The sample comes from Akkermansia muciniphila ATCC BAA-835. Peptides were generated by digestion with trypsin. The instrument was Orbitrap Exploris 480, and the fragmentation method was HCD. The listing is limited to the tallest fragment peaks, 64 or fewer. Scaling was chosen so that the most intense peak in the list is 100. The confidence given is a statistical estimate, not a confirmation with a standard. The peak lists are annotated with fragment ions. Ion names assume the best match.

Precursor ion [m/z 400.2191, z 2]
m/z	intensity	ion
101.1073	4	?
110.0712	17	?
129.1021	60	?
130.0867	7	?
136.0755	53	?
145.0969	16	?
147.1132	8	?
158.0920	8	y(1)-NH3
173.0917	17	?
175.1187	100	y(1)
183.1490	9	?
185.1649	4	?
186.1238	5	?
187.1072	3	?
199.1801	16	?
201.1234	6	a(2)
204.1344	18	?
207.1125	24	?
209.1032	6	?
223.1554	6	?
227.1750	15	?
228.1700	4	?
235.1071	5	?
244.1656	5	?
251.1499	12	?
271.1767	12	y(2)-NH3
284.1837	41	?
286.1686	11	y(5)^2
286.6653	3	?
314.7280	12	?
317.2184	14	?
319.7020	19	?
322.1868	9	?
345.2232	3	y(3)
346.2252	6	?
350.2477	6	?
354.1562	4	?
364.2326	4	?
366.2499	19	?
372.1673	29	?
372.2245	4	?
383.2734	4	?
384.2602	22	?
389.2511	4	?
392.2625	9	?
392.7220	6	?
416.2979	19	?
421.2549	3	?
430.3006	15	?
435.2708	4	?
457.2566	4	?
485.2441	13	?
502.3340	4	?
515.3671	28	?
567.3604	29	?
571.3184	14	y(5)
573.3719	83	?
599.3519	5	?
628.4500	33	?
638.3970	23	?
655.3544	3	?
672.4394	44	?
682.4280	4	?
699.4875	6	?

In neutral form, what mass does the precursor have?
From (m/z − 1.00728) × 2 we get 798.424 Da.

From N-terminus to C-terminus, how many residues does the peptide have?
Residue count: 7.

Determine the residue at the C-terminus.
R (arginine).

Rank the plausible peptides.
VEPEGLR
How sure: 85%